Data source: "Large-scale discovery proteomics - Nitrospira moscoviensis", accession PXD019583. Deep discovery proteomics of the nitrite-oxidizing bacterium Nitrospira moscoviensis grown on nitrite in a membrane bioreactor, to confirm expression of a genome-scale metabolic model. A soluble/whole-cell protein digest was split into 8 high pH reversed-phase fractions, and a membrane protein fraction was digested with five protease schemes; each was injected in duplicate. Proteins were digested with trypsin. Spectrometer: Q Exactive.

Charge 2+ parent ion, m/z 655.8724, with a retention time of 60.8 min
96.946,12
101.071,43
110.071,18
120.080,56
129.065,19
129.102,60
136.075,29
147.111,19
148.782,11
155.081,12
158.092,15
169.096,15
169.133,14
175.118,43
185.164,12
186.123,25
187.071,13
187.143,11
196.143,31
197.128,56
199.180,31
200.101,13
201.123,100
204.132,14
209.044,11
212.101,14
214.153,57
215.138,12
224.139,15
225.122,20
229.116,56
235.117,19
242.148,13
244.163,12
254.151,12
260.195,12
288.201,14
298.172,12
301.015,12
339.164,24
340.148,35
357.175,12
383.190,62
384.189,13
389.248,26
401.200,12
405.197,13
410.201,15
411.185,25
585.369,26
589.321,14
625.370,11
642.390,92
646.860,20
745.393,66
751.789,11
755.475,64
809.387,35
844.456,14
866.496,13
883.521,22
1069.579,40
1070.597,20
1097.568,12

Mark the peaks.
175.118	y1+ +R
288.201	y2+ +L
389.248	y3+ +T
585.369	y5+ +PV
642.390	y6+ +G
755.475	y7+ +L
883.521	y8+ +Q
242.148	b2+ +QL
357.175	b3+ +D
158.092	y1-NH3+
625.370	y6-NH3+
866.496	y8-NH3+
224.139	b2-H2O+
225.122	b2-NH3+
339.164	b3-H2O+
340.148	b3-NH3+
410.201	b4-H2O+
411.185	b4-NH3+
101.071	a1+
214.153	a2+
646.860	prec-H2O++
254.151	internal-GPV
298.172	internal-PVT

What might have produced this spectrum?
QLDAQLGPVTLR
How sure: 0.99

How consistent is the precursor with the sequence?
A theoretical m/z of 655.8750 puts the error at -3.9 ppm.

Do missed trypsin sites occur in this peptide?
No missed sites.

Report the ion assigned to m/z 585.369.
The signal at m/z 585.369 corresponds to y5+, namely the last 5 residues (PVTLR), charge 1+.

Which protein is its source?
STAS/SEC14 domain-containing protein (NITMOv2_1897, A0A0K2GCJ1), residues 66 to 77.